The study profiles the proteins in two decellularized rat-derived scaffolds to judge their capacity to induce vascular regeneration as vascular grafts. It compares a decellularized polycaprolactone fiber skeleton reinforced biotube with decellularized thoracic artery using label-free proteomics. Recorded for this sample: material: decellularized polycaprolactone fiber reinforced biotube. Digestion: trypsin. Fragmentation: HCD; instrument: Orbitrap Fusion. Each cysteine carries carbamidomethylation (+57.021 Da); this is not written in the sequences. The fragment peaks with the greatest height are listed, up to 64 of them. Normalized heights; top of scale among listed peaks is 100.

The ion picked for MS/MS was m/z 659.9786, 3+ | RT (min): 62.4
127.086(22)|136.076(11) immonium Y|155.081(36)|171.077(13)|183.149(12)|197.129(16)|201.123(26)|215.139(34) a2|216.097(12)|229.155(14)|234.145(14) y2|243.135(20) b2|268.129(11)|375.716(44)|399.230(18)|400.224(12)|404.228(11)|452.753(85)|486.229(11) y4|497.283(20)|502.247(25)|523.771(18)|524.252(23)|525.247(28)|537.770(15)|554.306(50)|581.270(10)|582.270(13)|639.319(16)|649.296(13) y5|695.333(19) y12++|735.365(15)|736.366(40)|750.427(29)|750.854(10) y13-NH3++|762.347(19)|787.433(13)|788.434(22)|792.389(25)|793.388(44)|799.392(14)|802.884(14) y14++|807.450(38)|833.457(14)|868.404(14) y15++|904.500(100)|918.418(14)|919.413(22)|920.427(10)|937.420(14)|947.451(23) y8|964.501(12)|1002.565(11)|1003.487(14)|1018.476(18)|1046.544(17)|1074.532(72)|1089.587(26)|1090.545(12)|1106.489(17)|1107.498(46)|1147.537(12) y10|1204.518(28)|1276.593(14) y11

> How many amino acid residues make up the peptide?
A total of 17 residues.

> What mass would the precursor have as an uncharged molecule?
The value is 1976.914 Da, the product of (m/z − 1.00728) and 3.

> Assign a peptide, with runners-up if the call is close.
ELMSQLEEAGQLYHDSK (confident, 99%)

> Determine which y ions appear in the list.
y2, y4, y5, y8, y10, y11, y12, y14 and y15.

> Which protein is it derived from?
Golgin B1 (Golgb1, G3V6A8), residues 2265 to 2281.

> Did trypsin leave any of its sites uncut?
Zero.

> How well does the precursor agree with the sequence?
Calculated m/z: 659.9789; error: -0.5 ppm.